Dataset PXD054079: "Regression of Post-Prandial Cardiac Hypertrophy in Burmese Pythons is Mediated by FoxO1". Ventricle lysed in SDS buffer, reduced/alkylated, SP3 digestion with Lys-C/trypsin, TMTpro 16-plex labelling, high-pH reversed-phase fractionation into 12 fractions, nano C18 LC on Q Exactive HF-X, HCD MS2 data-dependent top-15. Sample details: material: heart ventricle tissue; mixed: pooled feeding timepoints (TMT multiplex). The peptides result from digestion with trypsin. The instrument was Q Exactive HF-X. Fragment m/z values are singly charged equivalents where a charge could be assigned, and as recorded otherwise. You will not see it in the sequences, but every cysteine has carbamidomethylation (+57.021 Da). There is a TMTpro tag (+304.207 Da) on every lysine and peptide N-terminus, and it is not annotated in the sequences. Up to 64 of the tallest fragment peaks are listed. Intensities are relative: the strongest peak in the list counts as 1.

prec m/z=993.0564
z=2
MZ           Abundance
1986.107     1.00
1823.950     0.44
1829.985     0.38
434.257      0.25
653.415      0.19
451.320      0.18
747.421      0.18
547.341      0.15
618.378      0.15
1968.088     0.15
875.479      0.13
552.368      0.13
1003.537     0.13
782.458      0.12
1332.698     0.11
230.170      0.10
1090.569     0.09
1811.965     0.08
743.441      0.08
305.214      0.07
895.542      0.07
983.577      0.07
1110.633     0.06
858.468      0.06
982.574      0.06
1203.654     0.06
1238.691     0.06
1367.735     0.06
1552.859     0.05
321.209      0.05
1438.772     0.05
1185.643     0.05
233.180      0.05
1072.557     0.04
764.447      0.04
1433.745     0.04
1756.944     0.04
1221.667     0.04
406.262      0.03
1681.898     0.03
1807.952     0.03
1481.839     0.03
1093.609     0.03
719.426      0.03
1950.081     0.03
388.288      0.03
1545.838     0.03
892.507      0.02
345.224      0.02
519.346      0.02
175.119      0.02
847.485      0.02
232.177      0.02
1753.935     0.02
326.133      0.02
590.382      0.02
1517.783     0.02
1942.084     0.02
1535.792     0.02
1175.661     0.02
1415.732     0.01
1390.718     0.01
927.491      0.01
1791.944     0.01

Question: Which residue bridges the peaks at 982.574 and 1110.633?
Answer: Spacing 128.059 -> glutamine (Q), residue mass 128.059.

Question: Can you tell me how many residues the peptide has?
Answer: The peptide has 12 residues.

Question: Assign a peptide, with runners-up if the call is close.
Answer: ELAEQQSLETTK (0.99)

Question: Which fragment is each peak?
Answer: 305.214 intact tag, 406.262 a(1), 434.257 b(1), 451.320 y(1), 519.346 a(2), 547.341 b(2), 552.368 y(2), 590.382 a(3), 618.378 b(3), 653.415 y(3), 719.426 a(4), 747.421 b(4), 764.447 y(4)-H2O, 782.458 y(4), 847.485 a(5), 875.479 b(5), 895.542 y(5), 982.574 y(6), 983.577 y(6) isotope, 1003.537 b(6), 1072.557 b(7)-H2O, 1090.569 b(7), 1093.609 y(7)-NH3, 1110.633 y(7), 1175.661 a(8), 1185.643 b(8)-H2O, 1203.654 b(8), 1221.667 y(8)-NH3, 1238.691 y(8), 1332.698 b(9), 1367.735 y(9), 1415.732 b(10)-H2O, 1433.745 b(10), 1438.772 y(10)